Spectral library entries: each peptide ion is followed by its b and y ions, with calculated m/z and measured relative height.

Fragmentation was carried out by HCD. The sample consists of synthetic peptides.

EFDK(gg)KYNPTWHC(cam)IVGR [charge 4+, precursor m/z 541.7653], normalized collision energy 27
175.119/2 y1, 232.140/2 y2, 277.118/2 b2, 302.665/3 y5++,
331.209/6 y3, 371.195/8 y6++, 375.859/22 y9+++, 444.293/5 y4,
463.224/2 b6++, 464.235/13 y7++, 514.758/11 y8++, 520.246/7 b7++,
563.285/100 y9++, 591.639/5 y13+++, 604.324/12 y5, 620.306/16 y10++,
629.981/23 y14+++, 679.004/6 y15+++, 701.838/5 y11++, 741.382/9 y6,
927.462/5 y7, 1039.484/2 b7

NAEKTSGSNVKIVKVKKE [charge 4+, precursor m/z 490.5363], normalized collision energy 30
148.060/28 y1, 186.087/26 b2, 252.163/9 y4++, 276.155/24 y2,
315.130/13 b3, 316.156/5 b6++, 404.250/14 y3, 424.606/7 y11+++,
443.614/15 y12+++, 445.204/7 b9++, 472.624/31 y13+++, 486.275/100 b14+++,
503.319/24 y4, 506.307/48 y14+++, 535.868/11 y9++, 549.005/38 y15+++,
592.019/63 y16+++, 592.890/19 y10++, 615.698/82 y17+++, 631.414/14 y5,
636.406/9 y11++, 664.917/50 y12++, 708.433/47 y13++, 730.482/11 y6,
758.956/57 y14++, 823.004/10 y15++

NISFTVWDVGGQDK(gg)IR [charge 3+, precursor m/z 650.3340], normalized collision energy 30
175.119/11 y1, 228.134/38 b2, 288.203/7 y2, 315.166/8 b3,
387.217/3 y5++, 415.728/2 y6++, 444.238/9 y7++, 493.773/8 y8++,
530.341/9 y3, 551.286/4 y9++, 563.282/2 b5, 644.326/31 y10++,
645.368/16 y4, 662.351/2 b6, 693.860/6 y11++, 744.384/9 y12++,
773.426/7 y5, 817.918/4 y13++, 830.448/23 y6, 861.434/12 y14++,
887.469/100 y7, 963.457/1 b8, 986.538/34 y8, 1101.565/49 y9,
1287.644/40 y10, 1386.712/4 y11, 1487.760/2 y12

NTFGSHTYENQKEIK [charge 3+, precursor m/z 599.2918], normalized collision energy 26
147.113/6 y1, 216.098/24 b2, 260.197/12 y2, 363.166/2 b3,
380.222/2 y6++, 576.798/3 y9++, 645.328/5 y10++, 688.844/5 y11++,
717.355/41 y12++, 759.436/3 y6, 768.839/9 b13++, 790.889/100 y13++,
825.381/3 b14++, 841.413/10 y14++, 888.479/3 y7, 1051.542/3 y8

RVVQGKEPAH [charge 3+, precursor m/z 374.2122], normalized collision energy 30
156.077/100 y1, 227.114/23 y2, 242.156/5 b4++, 256.177/19 b2,
291.156/4 y5++, 319.666/6 y6++, 324.167/43 y3, 355.245/42 b3,
399.235/22 b7++, 447.761/5 b8++, 453.209/11 y4, 483.304/24 b4,
540.325/30 b5, 581.304/6 y5, 638.326/8 y6, 668.420/11 b6,
797.463/8 b7

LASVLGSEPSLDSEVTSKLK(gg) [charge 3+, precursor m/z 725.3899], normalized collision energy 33
185.128/41 b2, 261.156/18 y1, 272.160/36 b3, 371.229/22 b4,
502.335/18 y3, 589.367/30 y4, 690.414/100 y5, 709.380/87 y12++,
757.409/12 b8, 789.483/51 y6, 845.928/14 y15++, 902.470/12 y16++,
918.525/27 y7, 1005.557/49 y8, 1120.584/64 y9, 1233.668/17 y10,
1320.701/15 y11, 1417.753/47 y12

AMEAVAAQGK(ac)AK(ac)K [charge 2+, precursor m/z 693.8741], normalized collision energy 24
147.113/12 y1, 203.085/16 b2, 317.218/8 y2, 332.127/21 b3,
388.255/12 y3, 403.165/39 b4, 443.261/2 y8++, 492.795/3 y9++,
502.233/27 b5, 528.314/2 y10++, 558.361/7 y4, 573.270/18 b6,
592.835/8 y11++, 615.382/34 y5, 644.307/14 b7, 743.441/26 y6,
772.366/7 b8, 814.478/53 y7, 829.387/2 b9, 885.515/100 y8,
984.584/28 y9, 999.493/5 b10, 1055.621/14 y10, 1070.530/3 b11,
1184.663/8 y11, 1240.635/9 b12

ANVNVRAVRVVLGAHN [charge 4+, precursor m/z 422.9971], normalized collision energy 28
133.061/17 y1, 186.087/12 b2, 270.120/6 y2, 341.157/1 y3,
397.907/4 y11+++, 398.178/4 y4, 430.930/17 y12+++, 431.270/8 b12+++,
468.944/34 y13+++, 501.967/100 y14+++, 511.262/2 y5, 518.307/2 y10++,
539.981/99 y15+++, 540.325/70 b10++, 674.912/25 b13++, 710.431/2 b14++

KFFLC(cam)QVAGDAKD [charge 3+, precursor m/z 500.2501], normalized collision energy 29
134.045/9 y1, 253.116/1 y5++, 262.140/19 y2, 276.171/4 b2,
288.635/9 y6++, 333.177/25 y3, 338.169/2 y7++, 348.681/11 b5++,
412.710/7 b6++, 423.239/12 b3, 448.204/6 y4, 462.244/4 b7++,
482.214/2 y9++, 505.225/51 y5, 536.323/36 b4, 576.262/100 y6,
675.331/22 y7, 696.354/22 b5, 803.389/3 y8, 824.412/43 b6,
923.481/10 b7

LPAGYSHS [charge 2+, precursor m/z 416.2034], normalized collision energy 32
106.050/2 y1, 211.144/14 b2, 243.109/42 y2, 330.141/24 y3,
359.661/100 y7++, 493.204/7 y4, 550.226/50 y5, 621.263/92 y6,
718.315/23 y7

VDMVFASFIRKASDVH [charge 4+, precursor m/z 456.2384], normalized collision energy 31
156.077/100 y1, 215.103/20 b2, 255.145/34 y2, 346.143/21 b3,
370.172/2 y3, 387.212/3 y10+++, 406.722/2 y7++, 445.212/5 b4,
457.204/4 y4, 459.914/5 y12+++, 463.264/8 y8++, 492.937/2 y13+++,
528.241/1 y5, 536.799/11 y9++, 580.315/35 y10++, 592.280/1 b5,
615.833/50 y11++, 656.336/2 y6, 689.367/82 y12++, 738.902/23 y13++,
812.437/2 y7